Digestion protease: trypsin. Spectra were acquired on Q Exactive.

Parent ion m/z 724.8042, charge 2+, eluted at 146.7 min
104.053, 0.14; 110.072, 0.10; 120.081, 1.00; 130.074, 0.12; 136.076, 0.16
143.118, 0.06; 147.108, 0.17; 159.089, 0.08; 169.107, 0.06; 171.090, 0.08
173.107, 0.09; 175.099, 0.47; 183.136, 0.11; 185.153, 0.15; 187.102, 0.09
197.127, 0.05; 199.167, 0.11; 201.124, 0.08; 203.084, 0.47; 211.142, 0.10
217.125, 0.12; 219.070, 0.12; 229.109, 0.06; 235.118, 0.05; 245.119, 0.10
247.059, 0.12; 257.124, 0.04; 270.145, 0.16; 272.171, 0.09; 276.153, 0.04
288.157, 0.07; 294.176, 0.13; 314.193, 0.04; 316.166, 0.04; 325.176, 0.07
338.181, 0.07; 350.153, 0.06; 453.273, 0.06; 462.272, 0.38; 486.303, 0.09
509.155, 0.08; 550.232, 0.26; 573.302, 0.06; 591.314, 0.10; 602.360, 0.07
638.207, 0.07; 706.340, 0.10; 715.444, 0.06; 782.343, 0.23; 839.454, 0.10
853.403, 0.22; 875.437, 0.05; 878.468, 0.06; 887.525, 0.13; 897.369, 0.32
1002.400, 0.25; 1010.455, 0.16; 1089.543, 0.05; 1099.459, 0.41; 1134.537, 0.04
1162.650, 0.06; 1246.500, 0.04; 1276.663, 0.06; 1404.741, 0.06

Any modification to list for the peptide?
Yes, the peptide carries methylthio (MMTS) blocking on C5.

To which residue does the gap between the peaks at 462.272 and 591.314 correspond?
The difference is 129.042, which corresponds to glutamate (E), residue mass 129.043.

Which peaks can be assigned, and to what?
y2 at 294.18; y4 at 462.27; y5 at 591.31; y6 at 706.34; y7 at 853.40; y8 at 1002.40; y9 at 1099.46; y9++ at 550.23; b2 at 203.08; b3 at 350.15; y5-H2O at 573.30; AFP internal at 316.17; PC(mmts)FD internal at 509.16; immonium M at 104.05; immonium F at 120.08

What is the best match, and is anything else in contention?
1. MAFPC(mmts)FDEPAFK, 99%

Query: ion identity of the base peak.
The ion observed at m/z 120.081 is immonium F. It represents the immonium ion of phenylalanine.

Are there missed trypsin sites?
No, none.

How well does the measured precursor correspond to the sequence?
Taking 724.8060 as the calculated m/z, the error equals -2.5 ppm.

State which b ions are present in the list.
b2 and b3.